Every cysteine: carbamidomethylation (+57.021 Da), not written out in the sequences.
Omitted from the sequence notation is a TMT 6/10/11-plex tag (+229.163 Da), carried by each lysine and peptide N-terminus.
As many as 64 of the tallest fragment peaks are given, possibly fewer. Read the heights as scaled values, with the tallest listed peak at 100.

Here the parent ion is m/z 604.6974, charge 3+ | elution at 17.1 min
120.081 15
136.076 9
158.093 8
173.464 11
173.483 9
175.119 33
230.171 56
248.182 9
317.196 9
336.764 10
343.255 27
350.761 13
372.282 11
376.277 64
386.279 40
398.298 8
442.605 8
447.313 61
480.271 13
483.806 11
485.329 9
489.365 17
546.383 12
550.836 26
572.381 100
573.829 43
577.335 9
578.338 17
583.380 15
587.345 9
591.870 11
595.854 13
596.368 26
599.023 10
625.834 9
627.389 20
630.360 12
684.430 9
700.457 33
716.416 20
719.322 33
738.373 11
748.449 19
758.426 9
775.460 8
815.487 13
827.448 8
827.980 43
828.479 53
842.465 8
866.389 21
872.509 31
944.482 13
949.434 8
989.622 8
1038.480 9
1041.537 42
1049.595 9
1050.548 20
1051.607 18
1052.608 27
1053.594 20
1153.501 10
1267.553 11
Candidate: KLAPGQEALEAAR
Reliability: almost certain
Calculated mass: 1811.0671 Da
Precursor error: +1.8 ppm
Explained intensity: 23%
Backbone bonds with an ion: 7 of 12
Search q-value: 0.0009
Source protein: Dolichyl-diphosphooligosaccharide--protein glycosyltransferase subunit 1 (CHLRE_12g523300v5, A0A2K3D477)
Taxon: Chlamydomonas reinhardtii
Neutral mass: 1811.070 Da
Residues whose order the peaks leave open: K1-L2, G5-E7, L9-E10
Interpreted peaks:
175.119 y1
317.196 y3
630.360 y6
944.482 y9
1041.537 y10
350.761 b2++
386.279 b3++
591.870 b7++
627.389 b8++
748.449 b10++
158.093 y1-NH3
775.460 b11-NH3++
599.023 prec-NH3+++
230.171 cleaved tag

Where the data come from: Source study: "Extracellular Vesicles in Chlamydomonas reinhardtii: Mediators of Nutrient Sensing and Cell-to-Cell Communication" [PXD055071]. The sample was taken from Chlamydomonas reinhardtii. Experimental condition: material: extracellular vesicles from culture medium. Digestion enzyme: trypsin. Spectra from Orbitrap Fusion, fragmentation method HCD.